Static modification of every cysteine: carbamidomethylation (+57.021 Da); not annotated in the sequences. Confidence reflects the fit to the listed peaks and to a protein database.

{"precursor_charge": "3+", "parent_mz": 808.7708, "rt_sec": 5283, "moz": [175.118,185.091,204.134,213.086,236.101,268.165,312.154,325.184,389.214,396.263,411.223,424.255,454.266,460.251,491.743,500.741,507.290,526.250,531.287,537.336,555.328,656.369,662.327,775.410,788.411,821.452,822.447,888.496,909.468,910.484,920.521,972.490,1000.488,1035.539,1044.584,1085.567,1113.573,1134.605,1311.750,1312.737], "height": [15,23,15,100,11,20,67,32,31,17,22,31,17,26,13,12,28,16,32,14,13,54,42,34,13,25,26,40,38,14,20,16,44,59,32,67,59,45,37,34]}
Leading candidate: TTRPVTPSCIPGLGVIIMAAGQGK, 0.99
Formula: C105H182N30O31S2; Monoisotopic mass: 2423.3029 Da; Share of listed intensity explained: 51%; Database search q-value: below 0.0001; Protein: Bifunctional protein GlmU (glmU, A0A0K2GFU2); Taxon: Nitrospira moscoviensis; Measured neutral mass: 2423.291 Da
Peaks accounted for: b10 1113.573; b6 656.369; b9 1000.488; y7 662.327; y9 888.496; y14 1311.750; y8 775.410; y6 531.287; int(PGLG) 325.184; y11 1044.584; int(PGLGV) 424.255; y4 389.214; b8-H2O 822.447; y5 460.251; b2-H2O 185.091; int(IPG) 268.165; a9 972.490; y2 204.134; int(PGLGVI) 537.336; b9-H2O++ 491.743; b5 555.328; b9++ 500.741

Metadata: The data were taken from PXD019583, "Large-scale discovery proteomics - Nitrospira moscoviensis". The sample was obtained from Nitrospira moscoviensis. The peptides result from digestion with trypsin. The instrument used was Q Exactive.